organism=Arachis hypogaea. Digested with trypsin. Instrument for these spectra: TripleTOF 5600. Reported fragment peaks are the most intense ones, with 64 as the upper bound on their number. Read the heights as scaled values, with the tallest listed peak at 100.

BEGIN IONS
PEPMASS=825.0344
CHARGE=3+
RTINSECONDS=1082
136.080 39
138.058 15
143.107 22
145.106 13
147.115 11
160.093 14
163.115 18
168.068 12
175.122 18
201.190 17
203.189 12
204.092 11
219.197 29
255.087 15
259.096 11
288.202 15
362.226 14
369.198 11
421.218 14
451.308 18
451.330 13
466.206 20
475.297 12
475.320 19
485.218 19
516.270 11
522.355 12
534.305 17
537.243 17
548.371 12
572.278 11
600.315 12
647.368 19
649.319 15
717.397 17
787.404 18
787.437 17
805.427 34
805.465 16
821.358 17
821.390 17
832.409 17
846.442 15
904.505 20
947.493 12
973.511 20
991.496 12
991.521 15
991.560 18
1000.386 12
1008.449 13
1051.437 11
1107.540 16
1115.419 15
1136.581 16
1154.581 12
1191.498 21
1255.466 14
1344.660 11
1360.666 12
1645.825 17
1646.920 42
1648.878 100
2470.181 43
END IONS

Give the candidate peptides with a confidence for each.
[+304.2054]-GIGDGTVSYGM[+15.9949]DDGDDIYM[+15.9949]R
Confidence in the match: 99%
Next best: none close

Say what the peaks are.
175.122 is y1, 421.218 is y3-CH4SO, 475.320 is b2, 485.218 is y3, 534.305 is y4-CH4SO, 647.368 is b4, 787.437 is b6-H2O, 805.427 is b6, 904.505 is b7, 973.511 is b8-H2O, 991.521 is b8, 1000.386 is y8, 1115.419 is y9, 1136.581 is b9-H2O, 1154.581 is b9

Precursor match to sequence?
Against the calculated m/z of 825.0315, the error is +3.5 ppm.

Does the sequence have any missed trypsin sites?
No missed sites.

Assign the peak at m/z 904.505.
m/z 904.505 corresponds to b7, i.e. the first 7 residues (GIGDGTV), charge 1+.

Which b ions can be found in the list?
b2, b4, b6, b7, b8 and b9.